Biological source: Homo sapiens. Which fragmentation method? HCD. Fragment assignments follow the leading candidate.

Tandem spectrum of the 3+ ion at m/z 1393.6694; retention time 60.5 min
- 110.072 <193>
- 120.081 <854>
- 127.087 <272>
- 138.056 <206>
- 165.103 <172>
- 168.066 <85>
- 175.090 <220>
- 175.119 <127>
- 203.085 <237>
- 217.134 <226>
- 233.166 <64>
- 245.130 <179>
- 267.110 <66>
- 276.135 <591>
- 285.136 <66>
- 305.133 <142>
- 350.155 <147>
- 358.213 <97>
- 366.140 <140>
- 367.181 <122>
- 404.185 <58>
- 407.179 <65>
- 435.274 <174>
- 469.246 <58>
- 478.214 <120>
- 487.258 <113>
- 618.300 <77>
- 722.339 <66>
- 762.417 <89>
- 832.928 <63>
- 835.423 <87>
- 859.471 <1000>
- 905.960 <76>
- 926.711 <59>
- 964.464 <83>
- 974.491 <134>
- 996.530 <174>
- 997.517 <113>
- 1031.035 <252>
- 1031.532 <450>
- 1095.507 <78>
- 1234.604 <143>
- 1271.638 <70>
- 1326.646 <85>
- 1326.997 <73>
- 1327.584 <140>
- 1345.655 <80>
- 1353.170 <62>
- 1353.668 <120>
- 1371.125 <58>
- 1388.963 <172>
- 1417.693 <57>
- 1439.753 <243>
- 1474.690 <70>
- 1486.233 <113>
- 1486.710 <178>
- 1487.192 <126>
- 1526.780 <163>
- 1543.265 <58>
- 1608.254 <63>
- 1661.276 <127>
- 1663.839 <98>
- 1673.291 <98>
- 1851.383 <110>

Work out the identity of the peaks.
y1 +R (175.119); y3 +FI (435.274); y6 +PTE (762.417); y7 +P (859.471); y8 +H (996.530); y12 (1439.753); y13 +S (1526.780); y14 +H (1663.839); y15++ +F (905.960); y16++ +H (974.491); y17++ +I (1031.035); y23++ (1353.170); y24++ +E (1417.693); y25++ +H (1486.233); y27++ +MI (1608.254); y31++ (1851.383); b2 +AM (203.085); b3 +F (350.155); b4 +Q (478.214); b6 +PF (722.339); b7 +L (835.423); b8 +E (964.464); b9 +M (1095.507); b11 +IH (1345.655); b12 +E (1474.690); a2 (175.090); internal PF-CO (217.134); internal PF (245.130); internal HE (267.110); internal FQ (276.135); internal HF (285.136); internal PFL (358.213); internal MFQ (407.179); internal PFLE (487.258); internal PFLEM (618.300); imm. H (110.072); imm. F (120.081); y17++ iso1 (1031.532); y23++ iso1 (1353.668)

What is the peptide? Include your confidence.
AMFQPFLEMIHEAQQAMDIHFHSPAFQHPPTEFIR, almost certain

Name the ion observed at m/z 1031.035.
Peak m/z 1031.035 -> y17++: the last 17 residues (IHFHSPAFQHPPTEFIR), charge 2+.

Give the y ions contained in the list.
y1, y3, y6, y7, y8, y12, y13, y14, y15, y16, y17, y23, y24, y25, y27 and y31.